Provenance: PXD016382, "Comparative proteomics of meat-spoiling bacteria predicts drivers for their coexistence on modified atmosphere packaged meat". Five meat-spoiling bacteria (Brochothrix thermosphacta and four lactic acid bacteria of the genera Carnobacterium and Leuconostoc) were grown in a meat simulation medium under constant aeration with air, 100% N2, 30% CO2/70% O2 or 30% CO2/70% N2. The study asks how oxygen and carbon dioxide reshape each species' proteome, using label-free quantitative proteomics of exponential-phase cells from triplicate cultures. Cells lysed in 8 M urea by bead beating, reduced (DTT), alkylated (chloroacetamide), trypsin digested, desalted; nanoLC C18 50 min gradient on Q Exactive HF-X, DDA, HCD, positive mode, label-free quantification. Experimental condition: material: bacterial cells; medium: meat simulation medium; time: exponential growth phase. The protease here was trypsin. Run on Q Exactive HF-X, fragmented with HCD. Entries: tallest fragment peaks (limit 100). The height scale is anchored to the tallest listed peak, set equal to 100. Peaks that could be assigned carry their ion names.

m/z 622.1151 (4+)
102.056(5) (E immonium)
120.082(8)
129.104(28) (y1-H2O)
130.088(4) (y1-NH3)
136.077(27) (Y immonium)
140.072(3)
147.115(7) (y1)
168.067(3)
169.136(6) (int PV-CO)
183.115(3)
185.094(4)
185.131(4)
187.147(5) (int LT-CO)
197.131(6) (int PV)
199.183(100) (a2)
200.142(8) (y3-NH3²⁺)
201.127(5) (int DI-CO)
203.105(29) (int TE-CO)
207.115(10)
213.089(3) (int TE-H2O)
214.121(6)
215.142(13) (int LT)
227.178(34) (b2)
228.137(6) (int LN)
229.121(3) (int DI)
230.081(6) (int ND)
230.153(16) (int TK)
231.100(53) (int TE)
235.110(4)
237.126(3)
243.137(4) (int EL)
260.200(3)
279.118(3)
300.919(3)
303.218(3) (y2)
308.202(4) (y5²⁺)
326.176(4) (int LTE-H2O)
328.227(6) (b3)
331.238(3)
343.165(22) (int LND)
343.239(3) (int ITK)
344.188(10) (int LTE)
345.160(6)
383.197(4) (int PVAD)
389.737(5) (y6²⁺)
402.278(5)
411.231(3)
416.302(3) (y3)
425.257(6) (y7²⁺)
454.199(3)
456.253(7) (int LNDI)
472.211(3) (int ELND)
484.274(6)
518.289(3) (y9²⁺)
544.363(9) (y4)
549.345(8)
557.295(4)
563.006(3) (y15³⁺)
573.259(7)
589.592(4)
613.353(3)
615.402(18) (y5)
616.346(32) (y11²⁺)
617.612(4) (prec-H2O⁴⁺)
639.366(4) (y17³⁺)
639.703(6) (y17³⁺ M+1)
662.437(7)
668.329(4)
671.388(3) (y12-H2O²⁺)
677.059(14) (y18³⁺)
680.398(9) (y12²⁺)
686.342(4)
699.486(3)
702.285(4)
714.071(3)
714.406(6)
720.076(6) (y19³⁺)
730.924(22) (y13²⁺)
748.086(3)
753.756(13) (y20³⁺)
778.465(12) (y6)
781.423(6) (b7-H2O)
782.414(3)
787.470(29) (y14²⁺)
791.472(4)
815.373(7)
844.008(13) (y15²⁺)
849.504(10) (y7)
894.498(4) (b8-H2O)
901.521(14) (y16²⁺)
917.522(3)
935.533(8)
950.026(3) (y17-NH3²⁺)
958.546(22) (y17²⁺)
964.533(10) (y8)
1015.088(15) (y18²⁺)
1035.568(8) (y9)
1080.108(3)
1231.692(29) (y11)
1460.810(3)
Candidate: LLTELNDIITKPVADAYAQLRK
P(correct): 0.99
Elemental formula: C112H189N29O34
Monoisotopic mass: 2484.3952 Da
Explained intensity: 82%
Precursor neutral mass: 2484.431 Da
Residues whose order the peaks leave open: P12-V13
Probably mixed in: AYTNHDLLGSELFAALK/3 at m/z 621.67, with b2 235.11 | y2 260.20 | y3 331.24 | y4 402.28 | y5 549.35 | y7 791.47 | b7 815.37 | y9 935.53